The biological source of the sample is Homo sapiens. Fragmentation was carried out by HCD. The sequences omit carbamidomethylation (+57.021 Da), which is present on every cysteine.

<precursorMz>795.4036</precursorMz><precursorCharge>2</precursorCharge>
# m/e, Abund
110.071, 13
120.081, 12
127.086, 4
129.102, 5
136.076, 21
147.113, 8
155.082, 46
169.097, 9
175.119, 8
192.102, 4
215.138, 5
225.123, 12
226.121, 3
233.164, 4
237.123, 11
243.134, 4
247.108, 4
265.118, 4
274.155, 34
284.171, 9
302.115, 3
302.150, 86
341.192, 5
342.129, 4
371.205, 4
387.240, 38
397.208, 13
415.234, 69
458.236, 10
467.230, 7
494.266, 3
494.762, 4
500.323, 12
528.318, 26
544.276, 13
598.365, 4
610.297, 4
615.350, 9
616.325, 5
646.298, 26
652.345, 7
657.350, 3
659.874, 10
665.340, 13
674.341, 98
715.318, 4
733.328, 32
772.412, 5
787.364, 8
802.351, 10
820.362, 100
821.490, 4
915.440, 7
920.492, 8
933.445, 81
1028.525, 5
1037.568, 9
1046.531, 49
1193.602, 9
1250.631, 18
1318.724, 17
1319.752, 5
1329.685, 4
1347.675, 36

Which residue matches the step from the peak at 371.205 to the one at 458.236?
The observed gap, 87.031, agrees with the residue mass of serine (S), 87.032.

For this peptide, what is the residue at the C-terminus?
K = lysine.

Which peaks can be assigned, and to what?
m/z 147.113: y1
m/z 284.171: y2
m/z 371.205: y3
m/z 458.236: y4
m/z 646.298: y6
m/z 733.328: y7
m/z 820.362: y8
m/z 933.445: y9
m/z 467.230: y9^2
m/z 1046.531: y10
m/z 1193.602: y11
m/z 1250.631: y12
m/z 1347.675: y13
m/z 674.341: y13^2
m/z 243.134: b2
m/z 397.208: b4
m/z 544.276: b5
m/z 129.102: y1-H2O
m/z 715.318: y7-H2O
m/z 802.351: y8-H2O
m/z 915.440: y9-H2O
m/z 1028.525: y10-H2O
m/z 665.340: y13-H2O^2
m/z 225.123: b2-H2O
m/z 215.138: a2
m/z 127.086: internal PG-CO
m/z 155.082: internal PG
m/z 302.150: internal PGF
m/z 415.234: internal IPGF
m/z 528.318: internal PGFLI
m/z 615.350: internal PGFLIS
m/z 110.071: H immonium
m/z 120.081: F immonium

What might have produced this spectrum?
#1 (+42.01)-SIPGFLISSGMSSHK - firm, 99%

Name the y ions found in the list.
y1, y2, y3, y4, y6, y7, y8, y9, y10, y11, y12 and y13.